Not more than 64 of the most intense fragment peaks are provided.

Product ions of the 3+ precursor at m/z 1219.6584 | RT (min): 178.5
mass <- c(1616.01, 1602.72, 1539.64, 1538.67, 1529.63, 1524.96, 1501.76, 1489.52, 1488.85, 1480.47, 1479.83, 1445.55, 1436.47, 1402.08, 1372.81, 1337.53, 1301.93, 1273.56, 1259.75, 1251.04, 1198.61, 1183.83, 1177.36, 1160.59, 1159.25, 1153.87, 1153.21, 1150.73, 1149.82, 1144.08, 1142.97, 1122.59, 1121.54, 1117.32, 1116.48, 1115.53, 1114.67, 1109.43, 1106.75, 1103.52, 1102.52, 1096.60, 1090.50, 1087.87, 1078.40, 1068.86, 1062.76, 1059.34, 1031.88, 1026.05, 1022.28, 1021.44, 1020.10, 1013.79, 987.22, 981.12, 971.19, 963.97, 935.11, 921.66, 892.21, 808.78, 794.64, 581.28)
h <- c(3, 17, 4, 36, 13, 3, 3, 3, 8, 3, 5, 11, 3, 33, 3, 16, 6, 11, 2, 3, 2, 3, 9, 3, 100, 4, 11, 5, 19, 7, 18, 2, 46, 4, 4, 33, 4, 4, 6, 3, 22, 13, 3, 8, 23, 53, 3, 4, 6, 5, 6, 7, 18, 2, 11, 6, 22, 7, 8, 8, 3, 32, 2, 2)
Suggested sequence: DPDTK[+229.1629]AWNGMVGELVYGRADVAVAPLTITLVR
Reliability: 60%
Alternative assignments: something unlisted - 40%
Precursor neutral mass: 3655.953 Da
Peak assignments: y20^2+ 1078.40 | a13 1602.72 | b23^2+ 1337.53 | y11 1153.87 | b12 1501.76 | y27^2+ 1436.47

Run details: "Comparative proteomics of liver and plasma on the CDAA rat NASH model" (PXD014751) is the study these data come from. organism=Rattus norvegicus. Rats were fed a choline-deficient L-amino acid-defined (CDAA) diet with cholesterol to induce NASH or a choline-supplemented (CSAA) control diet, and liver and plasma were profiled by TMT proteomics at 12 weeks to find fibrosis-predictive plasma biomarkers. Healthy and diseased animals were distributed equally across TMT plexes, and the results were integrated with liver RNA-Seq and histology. Protein digestion was performed with trypsin. The spectra come from Orbitrap Fusion Lumos, and fragmentation was by CID. Fragment m/z values are accurate only to about 0.5.